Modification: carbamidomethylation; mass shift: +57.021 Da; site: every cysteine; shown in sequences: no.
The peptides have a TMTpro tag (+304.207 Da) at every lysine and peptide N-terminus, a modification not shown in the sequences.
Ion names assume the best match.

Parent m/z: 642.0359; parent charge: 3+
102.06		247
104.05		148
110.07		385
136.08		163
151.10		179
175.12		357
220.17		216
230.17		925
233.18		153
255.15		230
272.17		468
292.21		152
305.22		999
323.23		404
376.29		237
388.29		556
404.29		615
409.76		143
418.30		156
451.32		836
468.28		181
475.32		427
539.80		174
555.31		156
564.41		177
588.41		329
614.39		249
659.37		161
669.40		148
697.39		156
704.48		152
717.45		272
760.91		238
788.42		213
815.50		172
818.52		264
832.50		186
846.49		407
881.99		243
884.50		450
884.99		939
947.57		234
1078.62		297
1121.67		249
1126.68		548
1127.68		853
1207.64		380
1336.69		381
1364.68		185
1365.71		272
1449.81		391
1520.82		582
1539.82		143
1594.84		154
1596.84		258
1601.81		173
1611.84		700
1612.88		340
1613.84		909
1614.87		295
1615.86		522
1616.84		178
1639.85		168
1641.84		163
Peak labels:
m/z 102.06: imm. E
m/z 104.05: imm. M
m/z 175.12: y1
m/z 255.15: y2-NH3
m/z 272.17: y2
m/z 305.22: tag ion
m/z 376.29: a1
m/z 404.29: b1
m/z 409.76: y4^2
m/z 475.32: b2
m/z 539.80: y6^2
m/z 588.41: b3
m/z 704.48: y3
m/z 717.45: b4
m/z 760.91: y10^2
m/z 818.52: y4
m/z 846.49: b5
m/z 947.57: y5
m/z 1078.62: y6
m/z 1207.64: y7
m/z 1336.69: y8
m/z 1520.82: y10
First choice: VALEEMENKPR
Est. probability: 0.99
Competing matches: none
Mods: only the fixed ones
Elemental formula: C71[13C]14H144N18[15N]4O25S
Calculated mass: 1923.0745 Da
Share of listed intensity explained: 35%
Backbone bonds with an ion: 10 of 10
Taxon: Mus musculus
Residues the ladder does not order: none

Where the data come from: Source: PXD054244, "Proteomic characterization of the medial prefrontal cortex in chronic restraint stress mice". Material from Mus musculus was analysed. Sample details: material: medial prefrontal cortex. Digestion enzyme: trypsin. Measured on Orbitrap Fusion Lumos.